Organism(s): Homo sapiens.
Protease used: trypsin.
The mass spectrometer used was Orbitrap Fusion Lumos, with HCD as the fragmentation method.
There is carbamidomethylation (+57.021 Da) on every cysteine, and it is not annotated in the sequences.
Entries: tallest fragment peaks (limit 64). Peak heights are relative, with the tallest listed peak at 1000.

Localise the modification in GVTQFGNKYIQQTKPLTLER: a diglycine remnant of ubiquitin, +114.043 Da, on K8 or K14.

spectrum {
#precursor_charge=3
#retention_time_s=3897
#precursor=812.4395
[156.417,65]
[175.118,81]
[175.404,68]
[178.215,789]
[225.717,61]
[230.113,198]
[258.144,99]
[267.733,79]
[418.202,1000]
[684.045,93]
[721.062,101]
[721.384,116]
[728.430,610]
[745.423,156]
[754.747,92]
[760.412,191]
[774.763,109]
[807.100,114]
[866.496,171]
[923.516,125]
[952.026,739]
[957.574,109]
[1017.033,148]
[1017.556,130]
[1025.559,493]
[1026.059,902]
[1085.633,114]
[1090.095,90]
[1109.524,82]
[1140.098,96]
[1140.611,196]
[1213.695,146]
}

Modified at K8: GVTQFGNK[GG]YIQQTKPLTLER. A modification at K8 accounts for y12(2+) at 745.423, y9 at 1085.633 and y10 at 1213.695, whereas one at K14 does not.

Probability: 99%
Peak identities:
  1026.059 y16(2+) M+1
  952.026 y15(2+)
  728.430 y6
  1025.559 y16(2+)
  230.113 internal TQ
  760.412 y18(3+)
  866.496 y13(2+)
  745.423 y12(2+)
  1017.033 y16-17(2+)
  1213.695 y10
  923.516 y14(2+)
  1085.633 y9
  957.574 y8
  258.144 b3
  1140.098 y18(2+)
  1109.524 b9
  175.118 y1